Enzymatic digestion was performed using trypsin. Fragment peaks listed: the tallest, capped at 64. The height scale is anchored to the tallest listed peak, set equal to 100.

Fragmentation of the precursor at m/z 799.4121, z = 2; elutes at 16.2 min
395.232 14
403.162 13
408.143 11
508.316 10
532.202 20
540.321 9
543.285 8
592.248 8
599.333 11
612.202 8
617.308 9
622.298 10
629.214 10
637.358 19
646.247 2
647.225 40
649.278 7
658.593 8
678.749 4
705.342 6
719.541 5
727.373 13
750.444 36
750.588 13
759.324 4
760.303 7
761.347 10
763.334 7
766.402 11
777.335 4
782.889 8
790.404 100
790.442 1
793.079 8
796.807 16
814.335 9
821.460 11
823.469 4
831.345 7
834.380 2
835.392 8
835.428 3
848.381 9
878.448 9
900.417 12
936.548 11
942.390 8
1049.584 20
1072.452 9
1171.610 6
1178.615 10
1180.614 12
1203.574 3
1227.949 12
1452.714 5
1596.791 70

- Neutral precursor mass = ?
  1596.810 Da, found by subtracting 1.00728 from the m/z and multiplying the difference by 2.

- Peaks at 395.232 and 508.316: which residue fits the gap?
  Observed difference: 113.084. Matching residue: leucine or isoleucine (L/I). Residue mass: 113.084.

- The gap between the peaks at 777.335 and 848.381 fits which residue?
  The spacing comes out at 71.046. That corresponds to alanine (A), residue mass 71.037.

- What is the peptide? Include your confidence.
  {"QQYEDLALEIFTK": 0.99}

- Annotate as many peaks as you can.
  395.232 y3, 403.162 b3-NH3, 408.143 YED internal, 508.316 y4, 532.202 b4-NH3, 637.358 y5, 646.247 b5-H2O, 647.225 b5-NH3, 750.444 y6, 759.324 b6-H2O, 760.303 b6-NH3, 777.335 b6, 790.404 precursor-H2O^2, 821.460 y7, 831.345 b7-NH3, 848.381 b7, 1049.584 y9, 1178.615 y10, 1203.574 b10, 1452.714 y12-NH3

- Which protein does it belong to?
  WD repeat-containing protein 35 (Wdr35, Q8BND3), residues 1103 to 1115.